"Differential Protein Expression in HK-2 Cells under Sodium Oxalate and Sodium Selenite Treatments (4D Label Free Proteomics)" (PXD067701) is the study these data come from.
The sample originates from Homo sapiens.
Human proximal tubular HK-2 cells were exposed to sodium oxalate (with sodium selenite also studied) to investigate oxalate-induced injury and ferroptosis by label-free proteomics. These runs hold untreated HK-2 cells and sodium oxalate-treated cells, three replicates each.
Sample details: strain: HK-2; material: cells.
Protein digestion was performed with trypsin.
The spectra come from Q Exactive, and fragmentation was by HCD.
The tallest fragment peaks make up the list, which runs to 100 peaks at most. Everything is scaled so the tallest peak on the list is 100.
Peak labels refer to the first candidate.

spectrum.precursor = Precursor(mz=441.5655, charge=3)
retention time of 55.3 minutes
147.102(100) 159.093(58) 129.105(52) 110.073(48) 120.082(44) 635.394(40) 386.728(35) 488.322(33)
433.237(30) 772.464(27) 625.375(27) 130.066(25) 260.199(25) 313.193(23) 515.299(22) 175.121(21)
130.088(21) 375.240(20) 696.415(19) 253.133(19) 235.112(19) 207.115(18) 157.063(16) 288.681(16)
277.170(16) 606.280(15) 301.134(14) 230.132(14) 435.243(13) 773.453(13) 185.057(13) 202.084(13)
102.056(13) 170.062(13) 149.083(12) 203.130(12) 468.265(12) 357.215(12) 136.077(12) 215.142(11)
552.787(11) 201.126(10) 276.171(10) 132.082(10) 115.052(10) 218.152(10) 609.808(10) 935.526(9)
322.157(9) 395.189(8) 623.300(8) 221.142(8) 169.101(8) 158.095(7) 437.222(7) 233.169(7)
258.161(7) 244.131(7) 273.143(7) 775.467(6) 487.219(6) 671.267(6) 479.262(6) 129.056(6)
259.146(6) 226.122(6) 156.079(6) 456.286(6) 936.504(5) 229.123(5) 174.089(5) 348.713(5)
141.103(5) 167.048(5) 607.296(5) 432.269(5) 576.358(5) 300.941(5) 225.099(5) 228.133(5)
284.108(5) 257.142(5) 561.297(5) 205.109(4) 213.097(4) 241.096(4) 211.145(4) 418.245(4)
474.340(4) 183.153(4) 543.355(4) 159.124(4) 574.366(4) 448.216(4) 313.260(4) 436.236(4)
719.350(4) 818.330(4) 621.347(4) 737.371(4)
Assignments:
- 110.073: imm H
- 120.082: imm F
- 136.077: imm Y
- 158.095: y1-NH3
- 159.093: imm W
- 174.089: a2
- 175.121: y1
- 185.057: b2-NH3
- 202.084: b2
- 258.161: y2-H2O
- 259.146: y2-NH3
- 276.171: y2
- 375.240: y3
- 386.728: y6++
- 468.265: y7++
- 488.322: y4
- 552.787: y8-NH3++
- 561.297: y8++
- 609.808: y9-NH3++
- 635.394: y5
- 671.267: b5-NH3
- 772.464: y6
- 818.330: b6-NH3
- 935.526: y7
Peptide matches:
1. SNWYHFLVTR [almost certain, 99%]
Modifications: none
Calculated monoisotopic mass: 1321.6568 Da
Precursor mass error: +13.5 ppm
Explained intensity: 34%
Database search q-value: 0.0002
Taxon: Homo sapiens
Observed mass: 1321.675 Da